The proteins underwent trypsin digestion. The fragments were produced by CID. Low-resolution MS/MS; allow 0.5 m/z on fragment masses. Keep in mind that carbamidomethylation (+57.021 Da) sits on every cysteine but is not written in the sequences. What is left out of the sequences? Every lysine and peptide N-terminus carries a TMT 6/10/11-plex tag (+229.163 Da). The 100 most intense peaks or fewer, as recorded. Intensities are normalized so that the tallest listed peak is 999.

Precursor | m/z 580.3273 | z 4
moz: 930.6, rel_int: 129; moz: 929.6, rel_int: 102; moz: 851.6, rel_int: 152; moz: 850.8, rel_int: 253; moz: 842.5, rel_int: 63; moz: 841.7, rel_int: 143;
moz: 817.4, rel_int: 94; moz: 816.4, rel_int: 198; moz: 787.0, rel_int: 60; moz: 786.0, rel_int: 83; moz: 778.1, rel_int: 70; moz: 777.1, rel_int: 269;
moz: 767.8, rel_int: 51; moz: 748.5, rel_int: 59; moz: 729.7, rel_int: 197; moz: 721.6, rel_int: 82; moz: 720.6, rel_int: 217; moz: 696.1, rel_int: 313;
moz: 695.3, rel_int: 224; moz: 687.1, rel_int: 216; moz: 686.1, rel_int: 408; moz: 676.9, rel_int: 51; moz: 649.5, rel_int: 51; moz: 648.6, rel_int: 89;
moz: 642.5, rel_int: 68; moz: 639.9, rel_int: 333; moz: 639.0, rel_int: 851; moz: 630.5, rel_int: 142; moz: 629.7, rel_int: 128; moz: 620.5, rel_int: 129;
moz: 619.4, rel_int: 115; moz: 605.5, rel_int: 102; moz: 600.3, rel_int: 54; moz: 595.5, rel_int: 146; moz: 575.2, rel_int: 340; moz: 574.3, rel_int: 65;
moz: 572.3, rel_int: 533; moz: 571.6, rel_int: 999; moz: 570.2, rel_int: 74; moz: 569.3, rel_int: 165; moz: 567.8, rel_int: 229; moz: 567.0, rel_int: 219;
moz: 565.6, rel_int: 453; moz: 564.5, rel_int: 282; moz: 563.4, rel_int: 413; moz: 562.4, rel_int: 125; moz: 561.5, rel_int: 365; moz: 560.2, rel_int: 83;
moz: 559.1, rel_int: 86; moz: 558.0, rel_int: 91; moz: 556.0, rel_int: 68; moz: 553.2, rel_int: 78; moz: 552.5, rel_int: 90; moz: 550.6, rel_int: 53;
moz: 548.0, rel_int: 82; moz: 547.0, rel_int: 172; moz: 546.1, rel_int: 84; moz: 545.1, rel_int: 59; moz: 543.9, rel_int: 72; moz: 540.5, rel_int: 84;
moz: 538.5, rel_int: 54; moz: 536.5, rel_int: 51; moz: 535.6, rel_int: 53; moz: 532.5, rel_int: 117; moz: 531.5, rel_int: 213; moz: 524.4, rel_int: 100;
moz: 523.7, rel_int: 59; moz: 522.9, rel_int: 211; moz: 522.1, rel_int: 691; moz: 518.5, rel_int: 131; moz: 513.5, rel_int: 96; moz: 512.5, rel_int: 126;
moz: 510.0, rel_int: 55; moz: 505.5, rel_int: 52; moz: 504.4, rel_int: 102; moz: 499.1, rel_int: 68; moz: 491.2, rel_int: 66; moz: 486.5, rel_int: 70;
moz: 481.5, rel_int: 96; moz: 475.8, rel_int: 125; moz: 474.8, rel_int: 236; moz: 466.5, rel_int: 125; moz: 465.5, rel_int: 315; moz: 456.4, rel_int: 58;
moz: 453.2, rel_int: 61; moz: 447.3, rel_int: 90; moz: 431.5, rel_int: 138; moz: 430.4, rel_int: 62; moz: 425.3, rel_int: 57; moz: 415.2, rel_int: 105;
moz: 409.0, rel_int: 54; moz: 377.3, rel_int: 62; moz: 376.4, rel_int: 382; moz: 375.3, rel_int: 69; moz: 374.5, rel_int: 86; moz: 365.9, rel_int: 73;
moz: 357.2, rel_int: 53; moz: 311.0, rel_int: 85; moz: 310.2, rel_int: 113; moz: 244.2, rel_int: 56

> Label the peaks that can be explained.
376.4 -> y1, 504.4 -> y2, 619.4 -> y3, 748.5 -> y4, 531.5 -> y7^2, 595.5 -> y8^2, 639.0 -> y9^2, 430.4 -> b2, 600.3 -> b4, 816.4 -> b6, 929.6 -> b7, 522.1 -> b8^2, 565.6 -> b9^2, 686.1 -> b11^2, 729.7 -> b12^2, 786.0 -> b13^2, 377.3 -> y1 M+1, 817.4 -> b6 M+1

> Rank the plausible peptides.
AELGTDLLSQLSLEDQK
Estimated confidence: very strong